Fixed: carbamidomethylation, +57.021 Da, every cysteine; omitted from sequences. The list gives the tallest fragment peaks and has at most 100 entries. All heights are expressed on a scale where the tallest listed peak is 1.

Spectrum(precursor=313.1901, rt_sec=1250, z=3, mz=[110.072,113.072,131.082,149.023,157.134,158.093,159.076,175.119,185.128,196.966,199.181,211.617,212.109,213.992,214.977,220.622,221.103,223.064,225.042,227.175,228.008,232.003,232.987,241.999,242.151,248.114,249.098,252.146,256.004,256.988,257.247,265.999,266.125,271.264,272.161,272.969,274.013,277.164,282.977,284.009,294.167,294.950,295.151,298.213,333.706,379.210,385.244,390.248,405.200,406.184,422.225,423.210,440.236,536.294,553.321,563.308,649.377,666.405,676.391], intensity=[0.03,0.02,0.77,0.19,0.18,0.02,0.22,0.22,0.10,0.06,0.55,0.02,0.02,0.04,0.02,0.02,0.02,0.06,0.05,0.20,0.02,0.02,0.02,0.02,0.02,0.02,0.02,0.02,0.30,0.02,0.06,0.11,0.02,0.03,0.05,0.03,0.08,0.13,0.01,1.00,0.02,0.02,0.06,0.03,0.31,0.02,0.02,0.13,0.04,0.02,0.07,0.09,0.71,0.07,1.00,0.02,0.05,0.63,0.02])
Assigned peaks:
ion	m/z
y1 +R	175.119
y3 +QH	440.236
y3++	220.622
y4 +I	553.321
y4++	277.164
y5 +L	666.405
y5++	333.706
y6++ +I	390.248
b2 +SA	159.076
b3 +I	272.161
b4 +L	385.244
y1-NH3	158.093
y2-H2O	294.167
y2-NH3	295.151
y3-H2O	422.225
y3-NH3	423.210
y3-NH3++	212.109
y4-NH3	536.294
y5-NH3	649.377
a2	131.082
int(AI-CO)	157.134
int(AI)	185.128
int(IL-CO)	199.181
int(IL)	227.175
int(IQ)	242.151
int(QH)	266.125
int(AIL)	298.213
int(IQH)	379.210
imm. H	110.072
Sequence: SAILIQHR (99%)
Molecular formula: C41H72N14O11; Theoretical neutral mass: 936.5505 Da; Backbone bonds with an ion: 5 of 7; Species: Homo sapiens; Precursor neutral mass: 936.548 Da; Residues the ladder does not order: S1-A2, Q6-H7

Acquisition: The sample was taken from Homo sapiens. Protease used: trypsin. Note that fragmentation was by HCD.